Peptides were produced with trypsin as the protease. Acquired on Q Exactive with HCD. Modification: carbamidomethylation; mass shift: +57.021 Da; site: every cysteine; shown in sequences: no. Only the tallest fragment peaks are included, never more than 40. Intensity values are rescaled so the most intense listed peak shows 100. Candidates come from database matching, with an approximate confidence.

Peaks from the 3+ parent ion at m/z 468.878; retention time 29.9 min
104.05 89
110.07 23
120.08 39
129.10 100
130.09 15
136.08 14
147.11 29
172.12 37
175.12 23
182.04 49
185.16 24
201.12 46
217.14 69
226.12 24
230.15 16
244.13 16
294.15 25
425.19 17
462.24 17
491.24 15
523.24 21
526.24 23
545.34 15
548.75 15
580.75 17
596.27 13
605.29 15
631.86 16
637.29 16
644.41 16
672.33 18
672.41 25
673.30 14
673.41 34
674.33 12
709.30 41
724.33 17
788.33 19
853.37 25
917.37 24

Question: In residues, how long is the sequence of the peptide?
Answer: Peptide length = 11 residues.

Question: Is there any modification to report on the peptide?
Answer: Yes. On the peptide: oxidation on M10.

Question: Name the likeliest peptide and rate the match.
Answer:
#1 MLDKEDFTMM(ox)K: 95%

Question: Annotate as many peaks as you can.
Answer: {"immonium M": 104.05, "immonium F": 120.08, "y1-18": 129.10, "y1-17": 130.09, "y1": 147.11, "a2": 217.14, "y2-64": 230.15, "y2": 294.15, "y3": 425.19, "y4-64": 462.24, "y8-64^2": 491.24, "y8^2": 523.24, "y4": 526.24, "y9-64^2": 548.75, "y9^2": 580.75, "y10-64^2": 605.29, "y10^2": 637.29, "y5": 673.30, "y6-64": 724.33, "y6": 788.33, "y7-64": 853.37, "y7": 917.37}

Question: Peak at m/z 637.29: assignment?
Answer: m/z 637.29 = y10^2; the last 10 residues (LDKEDFTMMK), charge 2+.

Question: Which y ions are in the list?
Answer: y1, y2, y3, y4, y5, y6, y7, y8, y9 and y10.

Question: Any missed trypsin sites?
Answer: After K4; 1 in total.

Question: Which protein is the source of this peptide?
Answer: Glycogen [starch] synthase, muscle (GYS1, P13807), residues 419 to 429.